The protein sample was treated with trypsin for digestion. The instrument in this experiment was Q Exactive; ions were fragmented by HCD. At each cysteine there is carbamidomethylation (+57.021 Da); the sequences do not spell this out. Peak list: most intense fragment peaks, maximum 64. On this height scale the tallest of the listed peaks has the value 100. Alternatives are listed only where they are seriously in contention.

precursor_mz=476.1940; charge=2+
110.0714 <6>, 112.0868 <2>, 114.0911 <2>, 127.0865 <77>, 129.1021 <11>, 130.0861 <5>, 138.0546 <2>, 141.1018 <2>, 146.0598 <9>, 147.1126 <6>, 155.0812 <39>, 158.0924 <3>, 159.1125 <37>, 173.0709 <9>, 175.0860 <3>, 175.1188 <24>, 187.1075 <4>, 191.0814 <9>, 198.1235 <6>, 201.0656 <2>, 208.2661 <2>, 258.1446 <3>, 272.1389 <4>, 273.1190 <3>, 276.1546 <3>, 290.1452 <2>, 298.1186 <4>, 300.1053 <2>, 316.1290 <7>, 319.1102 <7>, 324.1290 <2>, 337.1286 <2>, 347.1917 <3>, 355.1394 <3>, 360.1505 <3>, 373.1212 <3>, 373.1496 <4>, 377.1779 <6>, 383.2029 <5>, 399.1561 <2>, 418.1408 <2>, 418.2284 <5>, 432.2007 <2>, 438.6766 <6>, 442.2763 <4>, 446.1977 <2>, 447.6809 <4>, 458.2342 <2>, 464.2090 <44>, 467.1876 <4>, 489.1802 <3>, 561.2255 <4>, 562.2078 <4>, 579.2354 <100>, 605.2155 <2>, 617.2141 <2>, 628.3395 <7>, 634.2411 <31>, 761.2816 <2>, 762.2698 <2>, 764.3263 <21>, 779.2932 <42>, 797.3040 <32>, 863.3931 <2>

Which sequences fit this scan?
1. GPW(+31.99)DSSDR [0.90]

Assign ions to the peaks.
- 175.1188: y1
- 290.1452: y2
- 377.1779: y3
- 464.2090: y4
- 579.2354: y5
- 797.3040: y6
- 399.1561: y6++
- 447.6809: y7++
- 155.0812: b2
- 373.1496: b3
- 158.0924: y1-NH3
- 273.1190: y2-NH3
- 360.1505: y3-NH3
- 446.1977: y4-H2O
- 561.2255: y5-H2O
- 562.2078: y5-NH3
- 779.2932: y6-H2O
- 438.6766: y7-H2O++
- 355.1394: b3-H2O
- 127.0865: a2
- 467.1876: precursor-H2O++
- 316.1290: int PW(+31.99)
- 605.2155: int PW(+31.99)DSS
- 112.0868: imm R-NH3